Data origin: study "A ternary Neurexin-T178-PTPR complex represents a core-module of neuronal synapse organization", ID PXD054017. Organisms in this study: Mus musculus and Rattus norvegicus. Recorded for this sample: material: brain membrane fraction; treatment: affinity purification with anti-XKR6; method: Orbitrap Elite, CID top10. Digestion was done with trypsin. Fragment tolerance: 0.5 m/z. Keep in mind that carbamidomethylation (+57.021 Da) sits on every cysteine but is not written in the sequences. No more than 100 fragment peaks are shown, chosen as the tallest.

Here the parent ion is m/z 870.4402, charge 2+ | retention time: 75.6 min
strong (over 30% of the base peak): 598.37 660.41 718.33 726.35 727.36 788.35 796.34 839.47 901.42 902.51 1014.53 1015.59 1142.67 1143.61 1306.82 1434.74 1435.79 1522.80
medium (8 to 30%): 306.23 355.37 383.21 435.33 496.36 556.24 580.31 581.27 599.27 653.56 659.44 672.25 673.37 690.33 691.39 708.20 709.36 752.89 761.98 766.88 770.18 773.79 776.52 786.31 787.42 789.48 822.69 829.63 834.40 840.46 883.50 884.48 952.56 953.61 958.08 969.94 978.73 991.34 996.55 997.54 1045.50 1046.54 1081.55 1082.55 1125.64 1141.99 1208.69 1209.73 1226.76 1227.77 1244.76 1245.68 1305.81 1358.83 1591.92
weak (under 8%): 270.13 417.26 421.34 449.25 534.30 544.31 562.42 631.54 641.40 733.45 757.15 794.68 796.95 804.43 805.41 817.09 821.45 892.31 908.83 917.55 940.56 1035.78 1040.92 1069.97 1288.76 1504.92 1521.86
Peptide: DGPLLYELLQYESSL
Confidence: 0.99
Close rivals: nothing close
Modifications: none
Calculated monoisotopic mass: 1738.8665 Da
Precursor mass error: -0.4 ppm
Bond coverage: 11 of 14
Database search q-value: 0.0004
Order not shown by the fragments: D1-P3, S14-L15
Annotated peaks:
270.13,b3
306.23,y3
383.21,b4
417.26,y4-H2O
435.33,y4
496.36,b5
580.31,y5-H2O
598.37,y5
641.40,b6-H2O
659.44,b6
726.35,y6
788.35,b7
789.48,b7 13C
821.45,y7-H2O
839.47,y7
840.46,y7 13C
883.50,b8-H2O
901.42,b8
952.56,y8
953.61,y8 13C
996.55,b9-H2O
1014.53,b9
1081.55,y9
1082.55,y9 13C
1125.64,b10-NH3
1142.67,b10
1244.76,y10
1288.76,b11-NH3
1305.81,b11
1434.74,b12
1521.86,b13